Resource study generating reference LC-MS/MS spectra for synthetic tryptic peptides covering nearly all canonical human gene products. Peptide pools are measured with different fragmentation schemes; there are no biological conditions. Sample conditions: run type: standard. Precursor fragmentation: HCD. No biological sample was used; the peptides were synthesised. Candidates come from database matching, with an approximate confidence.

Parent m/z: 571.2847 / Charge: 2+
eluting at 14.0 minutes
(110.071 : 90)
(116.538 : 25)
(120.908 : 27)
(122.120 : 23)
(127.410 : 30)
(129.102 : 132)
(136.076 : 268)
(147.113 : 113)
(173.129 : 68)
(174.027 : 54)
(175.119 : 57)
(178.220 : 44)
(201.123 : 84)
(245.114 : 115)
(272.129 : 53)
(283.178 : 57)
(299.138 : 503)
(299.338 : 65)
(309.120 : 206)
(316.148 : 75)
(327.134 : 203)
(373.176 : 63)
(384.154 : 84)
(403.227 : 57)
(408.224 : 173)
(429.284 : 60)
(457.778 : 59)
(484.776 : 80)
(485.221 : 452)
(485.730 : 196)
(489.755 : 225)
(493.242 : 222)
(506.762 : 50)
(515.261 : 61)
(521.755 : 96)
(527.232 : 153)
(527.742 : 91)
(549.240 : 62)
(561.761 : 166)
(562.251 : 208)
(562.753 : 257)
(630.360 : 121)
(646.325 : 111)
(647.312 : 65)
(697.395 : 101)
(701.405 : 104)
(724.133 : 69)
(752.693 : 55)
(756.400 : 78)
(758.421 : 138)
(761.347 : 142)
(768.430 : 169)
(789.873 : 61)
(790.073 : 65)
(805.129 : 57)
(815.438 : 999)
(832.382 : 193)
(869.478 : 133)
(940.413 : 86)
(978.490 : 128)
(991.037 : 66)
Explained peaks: 147.113 = y1 +K | 429.284 = y4 +PGK | 630.360 = y7 +GGS | 701.405 = y8 +A | 758.421 = y9 +G | 815.438 = y10 +G | 408.224 = y10++ | 489.755 = y11++ +Y | 327.134 = b2 +YY | 384.154 = b3 +G | 129.102 = y1-H2O | 309.120 = b2-H2O | 299.138 = a2 | 283.178 = int. PGK | 136.076 = imm. Y
Assignment: YYGGAGGSPGKK
Assignment confidence: confident
Theoretical neutral mass: 1140.5564 Da; Matched intensity: 42%; Bonds covered: 7 of 11